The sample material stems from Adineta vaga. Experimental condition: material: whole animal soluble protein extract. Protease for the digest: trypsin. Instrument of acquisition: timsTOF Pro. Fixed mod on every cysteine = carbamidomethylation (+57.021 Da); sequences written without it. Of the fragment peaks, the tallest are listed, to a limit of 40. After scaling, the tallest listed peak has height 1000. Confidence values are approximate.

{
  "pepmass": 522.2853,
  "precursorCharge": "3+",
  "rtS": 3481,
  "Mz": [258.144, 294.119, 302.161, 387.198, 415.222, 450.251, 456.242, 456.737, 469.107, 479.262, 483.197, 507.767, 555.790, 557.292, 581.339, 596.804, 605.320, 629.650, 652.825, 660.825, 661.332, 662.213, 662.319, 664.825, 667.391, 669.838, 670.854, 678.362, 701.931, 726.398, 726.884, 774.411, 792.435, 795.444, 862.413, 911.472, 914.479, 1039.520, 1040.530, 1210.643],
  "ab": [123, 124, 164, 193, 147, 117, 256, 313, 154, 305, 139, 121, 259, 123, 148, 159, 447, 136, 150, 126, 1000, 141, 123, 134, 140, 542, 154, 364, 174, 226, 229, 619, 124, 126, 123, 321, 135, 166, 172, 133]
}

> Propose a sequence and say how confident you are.
  ILEVAQHLGDNTVR | 0.99

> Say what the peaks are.
y6 (661.332), y7 (774.411), y12^2 (669.838), y11^2 (605.320), y8 (911.472), y10^2 (555.790), y8^2 (456.242), y13^2 (726.398), y9 13C (1040.530), y9 (1039.520), y11-NH3^2 (596.804), y12-H2O^2 (660.825)

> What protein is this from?
ATP synthase subunit beta (EDS130_LOCUS9591, A0A813ZAF3, Adineta ricciae), residues 113 to 126 (other genes whose proteins hold it: 8).

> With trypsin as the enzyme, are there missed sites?
There are none.

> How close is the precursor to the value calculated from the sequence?
Using the theoretical m/z of 522.2862, one obtains an error of -1.8 ppm.

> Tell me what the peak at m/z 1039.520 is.
The identity of the m/z 1039.520 peak is y9: the last 9 residues (QHLGDNTVR), charge 1+.